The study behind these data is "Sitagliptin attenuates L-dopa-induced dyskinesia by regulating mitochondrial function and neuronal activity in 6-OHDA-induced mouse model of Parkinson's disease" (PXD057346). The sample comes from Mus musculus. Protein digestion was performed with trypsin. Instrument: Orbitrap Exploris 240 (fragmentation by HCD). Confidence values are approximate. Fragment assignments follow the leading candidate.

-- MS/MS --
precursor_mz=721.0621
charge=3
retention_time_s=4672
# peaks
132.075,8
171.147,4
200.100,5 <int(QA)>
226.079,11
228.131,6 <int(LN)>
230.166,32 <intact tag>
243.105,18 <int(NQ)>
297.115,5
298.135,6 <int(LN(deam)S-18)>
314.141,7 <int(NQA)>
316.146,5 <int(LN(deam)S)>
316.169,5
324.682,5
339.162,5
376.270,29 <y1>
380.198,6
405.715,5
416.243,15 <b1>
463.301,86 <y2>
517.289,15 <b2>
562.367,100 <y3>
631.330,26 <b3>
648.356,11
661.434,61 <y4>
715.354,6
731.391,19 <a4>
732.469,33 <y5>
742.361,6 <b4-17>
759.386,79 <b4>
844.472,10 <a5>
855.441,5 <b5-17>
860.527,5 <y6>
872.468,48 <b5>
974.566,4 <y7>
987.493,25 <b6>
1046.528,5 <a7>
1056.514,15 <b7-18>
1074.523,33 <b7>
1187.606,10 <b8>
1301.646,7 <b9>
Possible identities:
1. (tmt)-WTNQLN(deam)SLNQAVVSK(tmt)	99%
Modifications: a TMT 6/10/11-plex tag on the N-terminus, deamidation on N6 and a TMT 6/10/11-plex tag on K15
Formula: C90[13C]8H159N23[15N]2O29
Error: -13.9 ppm
Matched intensity: 91%
Bond coverage: 14 of 14
Source protein: COP9 signalosome complex subunit 2 (Cops2, P61202)
Taxon: Mus musculus
Observed mass: 2160.164 Da